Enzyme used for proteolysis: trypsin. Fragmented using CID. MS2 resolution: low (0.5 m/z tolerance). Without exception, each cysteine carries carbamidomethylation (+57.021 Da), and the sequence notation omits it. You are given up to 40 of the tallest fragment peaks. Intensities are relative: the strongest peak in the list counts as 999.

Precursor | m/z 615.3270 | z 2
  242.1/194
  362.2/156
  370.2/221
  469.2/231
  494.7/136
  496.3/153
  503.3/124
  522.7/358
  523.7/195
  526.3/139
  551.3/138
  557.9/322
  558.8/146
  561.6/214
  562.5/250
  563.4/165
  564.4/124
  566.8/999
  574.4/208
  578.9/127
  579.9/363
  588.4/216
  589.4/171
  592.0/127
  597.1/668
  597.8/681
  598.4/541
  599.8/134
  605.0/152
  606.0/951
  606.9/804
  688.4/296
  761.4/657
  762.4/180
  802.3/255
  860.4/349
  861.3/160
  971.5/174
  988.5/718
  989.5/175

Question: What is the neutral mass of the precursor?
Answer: The calculation (m/z − 1.00728) × 2 returns 1228.639 Da.

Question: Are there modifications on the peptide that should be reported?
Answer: No, nothing to report.

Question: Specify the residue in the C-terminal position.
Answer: The residue is lysine (K).

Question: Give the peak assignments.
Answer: {"242.1": "b2", "362.2": "y3", "370.2": "b3", "469.2": "b4", "494.7": "y9^2", "526.3": "b5", "606.0": "prec-H2O^2", "761.4": "y7", "762.4": "y7+i", "860.4": "y8", "861.3": "y8+i", "988.5": "y9", "989.5": "y9+i"}

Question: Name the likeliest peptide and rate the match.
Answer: LQQVGDNLSQK, probability 99%

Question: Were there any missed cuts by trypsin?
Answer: It has none.

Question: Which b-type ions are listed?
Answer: b2, b3, b4 and b5.

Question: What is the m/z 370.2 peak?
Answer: The ion b3 gives the peak at m/z 370.2; it corresponds to the first 3 residues (LQQ), charge 1+.

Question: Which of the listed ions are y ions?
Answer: y3, y7, y8 and y9.